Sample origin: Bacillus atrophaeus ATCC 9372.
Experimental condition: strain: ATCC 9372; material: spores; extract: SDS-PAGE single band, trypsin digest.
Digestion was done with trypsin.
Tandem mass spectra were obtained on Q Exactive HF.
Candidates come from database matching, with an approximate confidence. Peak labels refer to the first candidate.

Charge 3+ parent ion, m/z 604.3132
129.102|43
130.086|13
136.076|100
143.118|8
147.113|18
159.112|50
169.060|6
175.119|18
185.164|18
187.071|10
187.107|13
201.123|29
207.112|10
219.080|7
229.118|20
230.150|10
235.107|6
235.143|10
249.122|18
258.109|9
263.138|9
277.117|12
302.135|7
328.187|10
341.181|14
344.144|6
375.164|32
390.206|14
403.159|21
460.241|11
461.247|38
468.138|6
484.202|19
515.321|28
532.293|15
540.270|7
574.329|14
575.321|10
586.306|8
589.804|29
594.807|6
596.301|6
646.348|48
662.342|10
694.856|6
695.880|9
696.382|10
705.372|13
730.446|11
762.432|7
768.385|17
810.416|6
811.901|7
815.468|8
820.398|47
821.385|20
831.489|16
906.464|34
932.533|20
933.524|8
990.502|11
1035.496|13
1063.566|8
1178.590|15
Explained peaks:
136.076  immonium Y
646.348  y12++
129.102  y1-H2O
201.123  y2-NH3
589.804  y11++
515.321  y5
403.159  b4-H2O
932.533  y9
147.113  y1
831.489  y8
532.293  y10++
1178.590  y11
130.086  y1-NH3
730.446  y7
696.382  y13++ isotope
187.071  b2
328.187  internal-VID
258.109  b3
695.880  y13++
1063.566  y10
169.060  b2-H2O
Sequence: EGAYVIDMTTSKPSLAK
How sure: 99%
Other contenders: n/a
Modified residues: none; Molecular formula: C79H131N19O27S; Monoisotopic mass: 1809.9183 Da; Source protein: Beta-hydroxyacid dehydrogenase (BATR1942_04745, A0ABN3Z7Z6); Organism: Bacillus atrophaeus; Precursor neutral mass: 1809.918 Da; Order taken from the database: E1-G2, S11-K12, P13-A16